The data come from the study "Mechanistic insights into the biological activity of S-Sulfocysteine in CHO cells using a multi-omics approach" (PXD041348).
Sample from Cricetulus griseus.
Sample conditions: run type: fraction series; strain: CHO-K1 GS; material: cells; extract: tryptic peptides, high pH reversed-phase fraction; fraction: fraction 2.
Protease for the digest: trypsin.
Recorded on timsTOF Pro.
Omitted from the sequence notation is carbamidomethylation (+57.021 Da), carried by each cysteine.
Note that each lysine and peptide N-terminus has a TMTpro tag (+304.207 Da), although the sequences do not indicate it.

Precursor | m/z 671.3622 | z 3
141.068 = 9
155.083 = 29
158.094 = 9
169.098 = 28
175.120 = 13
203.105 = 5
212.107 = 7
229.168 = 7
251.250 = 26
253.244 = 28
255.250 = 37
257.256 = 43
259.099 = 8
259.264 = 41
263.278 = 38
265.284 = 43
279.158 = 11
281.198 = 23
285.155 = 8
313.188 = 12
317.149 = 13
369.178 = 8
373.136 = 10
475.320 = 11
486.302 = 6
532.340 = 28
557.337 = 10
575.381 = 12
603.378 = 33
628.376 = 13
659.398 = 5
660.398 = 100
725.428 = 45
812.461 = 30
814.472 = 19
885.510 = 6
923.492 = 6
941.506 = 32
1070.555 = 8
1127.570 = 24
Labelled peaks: 155.08 internal-GP, 158.09 y1-NH3, 169.10 internal-PA, 175.12 y1, 475.32 b2, 486.30 y4, 532.34 b3, 557.34 y5, 575.38 a4, 603.38 b4, 628.38 y6, 660.40 b5, 725.43 y7, 812.46 y8, 814.47 b7, 885.51 b8, 923.49 y9-H2O, 941.51 y9, 1070.56 y10, 1127.57 y11
Ranked matches:
- GLGAGPGAGEESPAATLPR	99%
Mods: only the fixed ones; Precursor mass error: -0.6 ppm; Matched intensity: 55%; Bond coverage: 14 of 18; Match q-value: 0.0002; Precursor neutral mass: 2011.065 Da; Residues the ladder does not order: G1-L2, P6-G7, T16-P18